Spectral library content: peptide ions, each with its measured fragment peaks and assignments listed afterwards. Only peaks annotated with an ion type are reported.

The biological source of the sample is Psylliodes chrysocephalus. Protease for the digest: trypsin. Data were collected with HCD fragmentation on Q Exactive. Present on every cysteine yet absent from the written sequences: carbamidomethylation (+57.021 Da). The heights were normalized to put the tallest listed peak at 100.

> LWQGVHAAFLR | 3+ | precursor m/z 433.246
110.071 6 "imm. H", 120.081 100 "imm. F", 159.091 20 "imm. W", 175.119 13 "y1", 272.173 13 "a2", 357.705 11 "y6++",
435.750 4 "y8++", 491.269 22 "y9-NH3++", 506.310 6 "y4", 577.347 9 "y5", 584.306 5 "y10-NH3++", 714.401 6 "y6",
870.493 6 "y8"
Est. probability: 0.90